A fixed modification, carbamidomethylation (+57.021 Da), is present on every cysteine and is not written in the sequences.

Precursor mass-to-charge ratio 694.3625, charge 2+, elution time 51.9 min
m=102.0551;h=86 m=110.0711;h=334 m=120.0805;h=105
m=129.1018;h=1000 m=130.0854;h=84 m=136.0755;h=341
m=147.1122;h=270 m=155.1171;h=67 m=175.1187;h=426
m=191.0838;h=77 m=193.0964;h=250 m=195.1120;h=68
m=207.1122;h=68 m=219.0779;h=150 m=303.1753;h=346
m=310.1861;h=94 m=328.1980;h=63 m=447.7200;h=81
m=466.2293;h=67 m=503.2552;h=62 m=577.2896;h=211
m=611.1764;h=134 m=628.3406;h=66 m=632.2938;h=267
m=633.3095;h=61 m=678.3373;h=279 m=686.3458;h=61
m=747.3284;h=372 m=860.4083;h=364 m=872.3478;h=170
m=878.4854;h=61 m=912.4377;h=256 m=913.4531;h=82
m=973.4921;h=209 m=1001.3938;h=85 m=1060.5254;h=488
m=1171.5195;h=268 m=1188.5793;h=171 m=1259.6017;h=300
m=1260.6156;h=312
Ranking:
  KAQKSQTPQEDK (90%)
Modified residues: none
Chemical formula: C57H98N18O22
Calculated mass: 1386.7103 Da
Precursor error: +0.1 ppm
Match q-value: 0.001
Measured neutral mass: 1386.710 Da
Residues whose order the peaks leave open: K4-D11
Identified fragments:
129.1018	y1-18
1060.5254	y9
1260.6156	y11 isotope
1259.6017	y11
147.1122	y1
1188.5793	y10
310.1861	b3-18
102.0551	immonium E
130.0854	y1-17
328.1980	b3

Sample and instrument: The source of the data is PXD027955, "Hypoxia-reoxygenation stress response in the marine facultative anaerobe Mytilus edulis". The sample comes from Mytilus edulis. Sample conditions: material: digestive gland mitochondria; extract: phosphoprotein enrichment; treatment: hypoxia-reoxygenation (10 min anoxia, 15 min reoxygenation). Enzymatic digestion was performed using trypsin. Measurements were performed with Q Exactive as the instrument.